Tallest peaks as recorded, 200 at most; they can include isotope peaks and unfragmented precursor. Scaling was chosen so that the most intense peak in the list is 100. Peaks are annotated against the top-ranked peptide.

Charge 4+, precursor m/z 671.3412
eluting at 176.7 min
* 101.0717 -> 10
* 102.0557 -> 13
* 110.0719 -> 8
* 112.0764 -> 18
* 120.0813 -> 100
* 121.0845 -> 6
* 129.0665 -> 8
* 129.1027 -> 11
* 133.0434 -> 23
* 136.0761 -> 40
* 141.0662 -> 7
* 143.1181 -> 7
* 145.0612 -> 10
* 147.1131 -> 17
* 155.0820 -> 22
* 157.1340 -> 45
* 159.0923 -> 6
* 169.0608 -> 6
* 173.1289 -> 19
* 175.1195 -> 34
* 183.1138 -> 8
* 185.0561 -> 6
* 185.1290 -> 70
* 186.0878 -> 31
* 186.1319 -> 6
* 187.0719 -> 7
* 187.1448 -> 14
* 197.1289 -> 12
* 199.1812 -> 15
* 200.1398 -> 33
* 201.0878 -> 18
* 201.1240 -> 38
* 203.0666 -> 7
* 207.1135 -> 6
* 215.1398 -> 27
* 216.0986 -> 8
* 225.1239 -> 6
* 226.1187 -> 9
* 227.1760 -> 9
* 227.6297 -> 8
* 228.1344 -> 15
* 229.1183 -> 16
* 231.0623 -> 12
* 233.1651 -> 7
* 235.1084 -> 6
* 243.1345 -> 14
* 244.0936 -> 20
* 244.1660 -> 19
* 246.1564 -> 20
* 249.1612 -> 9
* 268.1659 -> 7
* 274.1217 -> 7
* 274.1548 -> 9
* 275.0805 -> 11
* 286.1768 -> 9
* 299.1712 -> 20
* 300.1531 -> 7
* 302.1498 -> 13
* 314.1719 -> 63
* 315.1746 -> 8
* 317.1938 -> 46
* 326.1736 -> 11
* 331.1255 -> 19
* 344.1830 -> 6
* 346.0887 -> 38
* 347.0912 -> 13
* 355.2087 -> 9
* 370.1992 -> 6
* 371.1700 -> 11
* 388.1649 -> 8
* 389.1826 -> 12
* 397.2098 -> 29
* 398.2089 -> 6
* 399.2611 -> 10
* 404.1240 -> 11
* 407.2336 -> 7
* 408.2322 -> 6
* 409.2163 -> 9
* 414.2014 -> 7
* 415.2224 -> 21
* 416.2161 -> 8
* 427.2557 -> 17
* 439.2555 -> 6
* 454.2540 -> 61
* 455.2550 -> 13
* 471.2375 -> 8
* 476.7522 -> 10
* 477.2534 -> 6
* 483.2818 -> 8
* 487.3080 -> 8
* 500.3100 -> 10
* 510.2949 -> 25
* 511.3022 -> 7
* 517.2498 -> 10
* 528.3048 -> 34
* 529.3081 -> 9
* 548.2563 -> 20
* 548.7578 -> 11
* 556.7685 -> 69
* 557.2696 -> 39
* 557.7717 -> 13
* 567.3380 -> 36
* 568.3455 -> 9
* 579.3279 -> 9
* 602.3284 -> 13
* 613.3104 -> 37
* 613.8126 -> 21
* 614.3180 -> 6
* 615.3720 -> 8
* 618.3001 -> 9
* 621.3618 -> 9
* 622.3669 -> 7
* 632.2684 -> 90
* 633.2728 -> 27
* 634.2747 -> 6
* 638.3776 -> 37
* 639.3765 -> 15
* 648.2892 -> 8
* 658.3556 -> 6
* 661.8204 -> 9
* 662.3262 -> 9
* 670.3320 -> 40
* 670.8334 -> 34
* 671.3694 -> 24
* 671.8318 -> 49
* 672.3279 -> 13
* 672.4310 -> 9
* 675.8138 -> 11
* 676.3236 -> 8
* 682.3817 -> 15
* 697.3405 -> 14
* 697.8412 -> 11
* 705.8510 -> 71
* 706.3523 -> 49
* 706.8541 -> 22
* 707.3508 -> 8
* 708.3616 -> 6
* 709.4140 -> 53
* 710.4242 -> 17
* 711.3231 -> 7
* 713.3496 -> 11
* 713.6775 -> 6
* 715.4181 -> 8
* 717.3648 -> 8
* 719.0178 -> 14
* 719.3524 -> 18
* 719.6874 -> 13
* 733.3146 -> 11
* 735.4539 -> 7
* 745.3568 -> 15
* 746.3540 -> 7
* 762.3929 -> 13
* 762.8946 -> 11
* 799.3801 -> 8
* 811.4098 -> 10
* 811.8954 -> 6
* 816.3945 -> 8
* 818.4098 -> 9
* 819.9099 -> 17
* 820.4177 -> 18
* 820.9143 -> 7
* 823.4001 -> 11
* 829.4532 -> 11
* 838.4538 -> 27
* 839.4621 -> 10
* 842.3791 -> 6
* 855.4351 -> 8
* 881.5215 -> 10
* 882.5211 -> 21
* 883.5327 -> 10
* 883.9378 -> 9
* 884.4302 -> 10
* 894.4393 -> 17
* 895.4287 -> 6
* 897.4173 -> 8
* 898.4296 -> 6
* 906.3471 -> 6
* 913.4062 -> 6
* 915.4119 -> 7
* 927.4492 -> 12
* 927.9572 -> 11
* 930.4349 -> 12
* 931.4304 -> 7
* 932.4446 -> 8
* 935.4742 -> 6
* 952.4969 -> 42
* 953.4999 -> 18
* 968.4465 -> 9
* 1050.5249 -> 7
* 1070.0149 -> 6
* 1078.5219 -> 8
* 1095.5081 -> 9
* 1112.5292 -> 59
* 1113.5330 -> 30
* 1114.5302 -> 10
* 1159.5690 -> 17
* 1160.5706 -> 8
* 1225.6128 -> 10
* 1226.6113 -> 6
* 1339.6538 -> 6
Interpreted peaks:
internal-GA-28 101.0717
imm E 102.0557
imm H 110.0719
imm F 120.0813
imm F isotope 121.0845
internal-GA 129.0665
imm C(cam) 133.0434
internal-SG 145.0612
internal-PG 155.0820
a2 157.1340
y1 175.1195
b2 185.1290
internal-AN 186.0878
b2 isotope 186.1319
internal-AD 187.0719
internal-LT-28 187.1448
internal-LT-18 197.1289
internal-NI-28 200.1398
internal-AE 201.0878
internal-DI-28 201.1240
internal-FS-28 207.1135
internal-LT 215.1398
internal-SGA 216.0986
internal-EL-18 225.1239
y4^2 227.6297
internal-NI 228.1344
internal-DI 229.1183
internal-FS 235.1084
internal-EL 243.1345
internal-NE 244.0936
y2 246.1564
internal-IC[Carbamidomethyl] 274.1217
internal-C[Carbamidomethyl]N 275.0805
a3 286.1768
internal-IAN 299.1712
internal-PGF 302.1498
b3 314.1719
b3 isotope 315.1746
y3 317.1938
internal-ELT-18 326.1736
internal-SGAD 331.1255
internal-ELT 344.1830
y7^2 355.2087
internal-NIC[Carbamidomethyl] 388.1649
internal-PGFS 389.1826
a4 399.2611
internal-C[Carbamidomethyl]NE 404.1240
internal-DIAN 414.2014
internal-AELT 415.2224
b4 427.2557
y4 454.2540
y4 isotope 455.2550
y9^2 476.7522
y9^2 isotope 477.2534
a5 500.3100
b5-18 510.2949
b5-18 isotope 511.3022
b5 528.3048
b5 isotope 529.3081
y10-17^2 548.2563
y10-17^2 isotope 548.7578
y10^2 556.7685
y10^2 isotope 557.2696
y10^2 2nd isotope 557.7717
y5 567.3380
y5 isotope 568.3455
y11^2 613.3104
y11^2 isotope 613.8126
y11^2 2nd isotope 614.3180
y6 638.3776
y6 isotope 639.3765
y12-17^2 661.8204
y12-17^2 isotope 662.3262
b7 682.3817
y13-17^2 697.3405
y13-17^2 isotope 697.8412
y13^2 705.8510
y13^2 isotope 706.3523
y13^2 2nd isotope 706.8541
y13^2 3rd isotope 707.3508
y7 709.4140
y21^3 719.0178
y21^3 isotope 719.3524
y21^3 2nd isotope 719.6874
y14^2 762.3929
y14^2 isotope 762.8946
y15^2 819.9099
y15^2 isotope 820.4177
y15^2 2nd isotope 820.9143
b8 829.4532
y8 838.4538
y8 isotope 839.4621
y17^2 883.9378
y18^2 927.4492
y18^2 isotope 927.9572
y9-17 935.4742
y9 952.4969
y9 isotope 953.4999
y10-17 1095.5081
y10 1112.5292
y10 isotope 1113.5330
y10 2nd isotope 1114.5302
b12 1159.5690
b12 isotope 1160.5706
y11 1225.6128
y11 isotope 1226.6113
y12 1339.6538
Candidate: LAELTPGFSGADIANIC[Carbamidomethyl]NEAALHAAR
Probability: 99%
Elemental formula: C115H184N34O38S
Monoisotopic mass: 2681.3231 Da
Precursor mass error: +4.7 ppm
Matched intensity: 65%
Cleavages seen: 22 of 25
From protein: Mitochondrial inner membrane m-AAA protease component paraplegin (SPG7, Q9UQ90)
Species: Homo sapiens

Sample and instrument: Species sampled: Homo sapiens. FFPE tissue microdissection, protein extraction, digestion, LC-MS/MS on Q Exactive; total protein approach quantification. Recorded for this sample: material: colorectal tissue, microdissected cells (FFPE); clinical group: adenoma. Digestion: trypsin. These are HCD spectra.